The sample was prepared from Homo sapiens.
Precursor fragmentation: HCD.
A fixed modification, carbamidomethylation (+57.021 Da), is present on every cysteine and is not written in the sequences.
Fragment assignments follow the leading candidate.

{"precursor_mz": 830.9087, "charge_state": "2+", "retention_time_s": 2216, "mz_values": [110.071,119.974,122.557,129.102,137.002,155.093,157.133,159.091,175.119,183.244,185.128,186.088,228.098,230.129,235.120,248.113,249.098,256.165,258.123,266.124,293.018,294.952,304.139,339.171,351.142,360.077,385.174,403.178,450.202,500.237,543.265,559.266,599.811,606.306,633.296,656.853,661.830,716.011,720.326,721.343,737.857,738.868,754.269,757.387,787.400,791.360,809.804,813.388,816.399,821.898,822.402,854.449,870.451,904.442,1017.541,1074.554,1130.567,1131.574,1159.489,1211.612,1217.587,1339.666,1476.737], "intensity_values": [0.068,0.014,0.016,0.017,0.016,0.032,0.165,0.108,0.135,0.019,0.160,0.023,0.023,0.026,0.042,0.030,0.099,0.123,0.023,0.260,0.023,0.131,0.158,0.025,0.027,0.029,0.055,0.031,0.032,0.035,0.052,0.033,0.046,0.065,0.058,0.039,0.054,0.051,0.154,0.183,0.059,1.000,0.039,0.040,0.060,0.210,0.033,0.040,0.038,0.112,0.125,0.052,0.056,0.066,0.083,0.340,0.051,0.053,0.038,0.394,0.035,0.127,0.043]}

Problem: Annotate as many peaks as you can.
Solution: 110.071 immonium H | 157.133 internal-LA-CO | 175.119 y1 | 185.128 internal-LA | 235.120 internal-PH | 266.124 internal-HQ | 304.139 b3-H2O | 450.202 b4 | 500.237 internal-PHQH | 606.306 y13 2+ | 633.296 y7 | 661.830 y14-NH3 2+ | 720.326 y8 | 738.868 y15 2+ | 757.387 b7 | 787.400 y16 2+ | 791.360 y9 | 821.898 precursor-H2O 2+ | 822.402 precursor-NH3 2+ | 870.451 b8 | 904.442 y10 | 1017.541 y11 | 1074.554 y12 | 1211.612 y13 | 1339.666 y14 | 1476.737 y15

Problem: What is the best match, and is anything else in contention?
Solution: {"SPHQHGLLASGGGTADR": "almost certain"}

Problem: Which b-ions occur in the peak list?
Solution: b4, b7 and b8.

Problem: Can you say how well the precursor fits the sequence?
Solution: The calculated value is m/z 830.9111, and the resulting error is -2.9 ppm.

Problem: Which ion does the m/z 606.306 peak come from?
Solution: The ion y13 2+ accounts for m/z 606.306: the last 13 residues (HGLLASGGGTADR), charge 2+.

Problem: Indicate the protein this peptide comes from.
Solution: Fizzy-related protein homolog (FZR1, Q9UM11), residues 364 to 380.